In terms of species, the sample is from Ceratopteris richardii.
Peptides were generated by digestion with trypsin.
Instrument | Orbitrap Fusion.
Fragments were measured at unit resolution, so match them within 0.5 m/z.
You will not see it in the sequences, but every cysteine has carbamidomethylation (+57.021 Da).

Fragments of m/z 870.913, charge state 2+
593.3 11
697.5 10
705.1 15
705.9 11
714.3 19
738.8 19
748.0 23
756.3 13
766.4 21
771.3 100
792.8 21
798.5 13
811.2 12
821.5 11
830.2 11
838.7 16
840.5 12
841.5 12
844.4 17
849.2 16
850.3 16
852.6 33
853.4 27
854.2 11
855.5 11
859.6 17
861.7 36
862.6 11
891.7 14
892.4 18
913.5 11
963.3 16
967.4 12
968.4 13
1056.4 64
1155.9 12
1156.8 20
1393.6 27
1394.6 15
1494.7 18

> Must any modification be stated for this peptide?
Yes. To report: oxidation on M2.

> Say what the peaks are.
m/z 593.3: y5
m/z 756.3: y6 +Y
m/z 855.5: y7 +V
m/z 968.4: y8 +L
m/z 1393.6: y12
m/z 697.5: y12(2+)
m/z 1494.7: y13 +T
m/z 748.0: y13(2+)
m/z 821.5: y14(2+) +M[Oxidation]
m/z 967.4: b9-H2O
m/z 861.7: precursor-H2O(2+)
m/z 1394.6: y12 M+1

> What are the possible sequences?
  VM[Oxidation]TPAEQLVYAMDEK, 0.99

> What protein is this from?
ATP citrate synthase (KP509_16G069100, A0A8T2SZP0), residues 256 to 270; the same sequence is also encoded elsewhere (other genes: 1).

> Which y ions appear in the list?
y5, y6, y7, y8, y12, y13 and y14.

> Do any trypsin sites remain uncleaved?
It has none.

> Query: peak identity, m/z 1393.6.
mz=1393.6; ion=y12; description=the last 12 residues (PAEQLVYAMDEK), charge 1+